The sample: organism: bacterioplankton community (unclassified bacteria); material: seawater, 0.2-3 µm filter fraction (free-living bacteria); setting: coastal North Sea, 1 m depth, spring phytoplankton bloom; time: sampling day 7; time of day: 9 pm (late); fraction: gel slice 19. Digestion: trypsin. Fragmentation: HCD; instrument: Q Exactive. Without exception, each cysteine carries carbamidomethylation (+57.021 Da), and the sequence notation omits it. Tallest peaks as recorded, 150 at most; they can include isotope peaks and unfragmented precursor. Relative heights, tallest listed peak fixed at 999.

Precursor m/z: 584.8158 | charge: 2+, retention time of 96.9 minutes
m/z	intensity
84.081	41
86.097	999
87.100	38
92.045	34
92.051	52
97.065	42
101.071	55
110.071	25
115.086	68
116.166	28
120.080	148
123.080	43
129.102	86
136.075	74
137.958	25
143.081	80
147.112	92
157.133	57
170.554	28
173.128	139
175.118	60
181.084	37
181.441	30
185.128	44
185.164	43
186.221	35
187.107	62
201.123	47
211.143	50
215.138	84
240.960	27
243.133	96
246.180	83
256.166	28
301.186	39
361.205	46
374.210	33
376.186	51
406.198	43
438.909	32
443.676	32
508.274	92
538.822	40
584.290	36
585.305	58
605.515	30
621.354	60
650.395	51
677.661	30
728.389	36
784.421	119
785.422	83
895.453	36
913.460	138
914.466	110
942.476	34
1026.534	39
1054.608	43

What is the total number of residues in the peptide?
Its length is 10 residues.

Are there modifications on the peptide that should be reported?
None.

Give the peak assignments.
y1 +K = 147.112, y2 +V = 246.180, y3 +D = 361.205, y4 +F = 508.274, y5 +L = 621.354, y6 +Y = 784.421, y7 +E = 913.460, b2 +AA = 143.081, b3 +I = 256.166, y1-H2O = 129.102, y7-H2O = 895.453, a2 = 115.086, int(AI-CO) = 157.133, int(AI) = 185.128, int(IE-CO) = 215.138, int(IE) = 243.133, int(LFD) = 376.186, int(IEY) = 406.198, Imm-K-NH3 = 84.081, Imm-L/I = 86.097, Imm-F = 120.080, Imm-Y = 136.075, Imm-L/I isotope = 87.100, y6 isotope = 785.422, y7 isotope = 914.466

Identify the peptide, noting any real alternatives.
AAIEYLFDVK
P(correct): 99%

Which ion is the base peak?
Ion: Imm-L/I. m/z: 86.097. Corresponds to the immonium ion of leucine or isoleucine.

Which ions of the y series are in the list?
y1, y2, y3, y4, y5, y6 and y7.

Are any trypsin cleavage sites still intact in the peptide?
No missed cleavages.

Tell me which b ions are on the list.
b2 and b3.